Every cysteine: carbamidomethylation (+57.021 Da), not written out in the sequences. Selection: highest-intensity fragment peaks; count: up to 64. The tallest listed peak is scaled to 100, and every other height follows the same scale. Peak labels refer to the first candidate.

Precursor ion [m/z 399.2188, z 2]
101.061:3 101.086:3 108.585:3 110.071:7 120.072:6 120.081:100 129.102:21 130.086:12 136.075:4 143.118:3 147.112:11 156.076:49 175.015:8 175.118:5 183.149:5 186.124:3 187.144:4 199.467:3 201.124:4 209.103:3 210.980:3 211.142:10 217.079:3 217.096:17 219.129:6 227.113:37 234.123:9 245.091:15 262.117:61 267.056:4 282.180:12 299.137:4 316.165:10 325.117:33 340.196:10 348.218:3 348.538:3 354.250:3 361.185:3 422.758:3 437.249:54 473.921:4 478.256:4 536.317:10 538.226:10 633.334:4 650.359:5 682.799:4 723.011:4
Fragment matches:
110.071	imm(H)
120.081	imm(F)
156.076	y1
183.149	int. PL-CO
209.103	y2-H2O
211.142	int. PL
219.129	y4 2+
227.113	y2
234.123	a2
245.091	b2-NH3
262.117	b2
282.180	int. PLA
340.196	y3
361.185	b3
437.249	y4
536.317	y5
633.334	y6-NH3
650.359	y6
Peptide: FNVPLAH (0.99)
Elemental formula: C38H56N10O9
Calculated mass: 796.4232 Da
Explained intensity: 66%
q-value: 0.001
From protein: Starch synthase, chloroplastic/amyloplastic (AXG93_1864s1130, A0A176WRS2)
Location: 470-476
Organism: Marchantia polymorpha
Observed mass: 796.423 Da
Termini: one end was not made by the enzyme
Order not fixed by the main ion series: none

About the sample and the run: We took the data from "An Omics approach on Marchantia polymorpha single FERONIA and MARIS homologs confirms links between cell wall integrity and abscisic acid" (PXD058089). The specimen is from Marchantia polymorpha. Experimental condition: run type: fraction series; material: thallus with rhizoids; pooled conditions: Tak-1, Tak-2, Mpfer-1, Mpmri-1; extract: strong cation exchange fractionation; fraction: SCX fraction 5. Proteins were digested with trypsin. Which instrument and fragmentation? Q Exactive Plus and HCD.